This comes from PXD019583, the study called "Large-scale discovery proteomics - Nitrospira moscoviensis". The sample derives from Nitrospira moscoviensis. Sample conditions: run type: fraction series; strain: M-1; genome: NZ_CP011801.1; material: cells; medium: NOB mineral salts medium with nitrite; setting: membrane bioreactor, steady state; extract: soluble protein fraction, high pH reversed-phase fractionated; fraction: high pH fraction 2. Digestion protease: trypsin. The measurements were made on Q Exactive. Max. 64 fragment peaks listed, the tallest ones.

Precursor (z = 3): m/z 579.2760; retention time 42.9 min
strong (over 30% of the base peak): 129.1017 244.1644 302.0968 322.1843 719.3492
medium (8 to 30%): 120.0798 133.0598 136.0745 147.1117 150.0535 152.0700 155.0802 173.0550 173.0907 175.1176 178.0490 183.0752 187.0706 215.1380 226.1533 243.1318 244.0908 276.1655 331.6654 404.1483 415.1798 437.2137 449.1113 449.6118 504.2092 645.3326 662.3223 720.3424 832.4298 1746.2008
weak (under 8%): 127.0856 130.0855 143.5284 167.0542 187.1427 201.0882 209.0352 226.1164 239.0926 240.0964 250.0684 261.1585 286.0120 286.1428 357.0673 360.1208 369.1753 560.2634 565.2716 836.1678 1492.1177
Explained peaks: 175.1176 is y1, 322.1843 is y2, 437.2137 is y3, 565.2716 is y4, 662.3223 is y5, 331.6654 is y5²⁺, 719.3492 is y6, 832.4298 is y7, 244.0908 is b2, 120.0798 is imm. F
Assignment: DQTKNDTTIGPQDFR (99%)
Modifications: none; Chemical formula: C72H114N22O28; Mass error: -6.4 ppm; Share of listed intensity explained: 20%; Backbone bonds with an ion: 8 of 14; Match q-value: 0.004; Protein's organism: Nitrospira moscoviensis; Neutral mass: 1734.806 Da; Cleavage: one end was not made by the enzyme; Order taken from the database: D1-Q2, T3-T8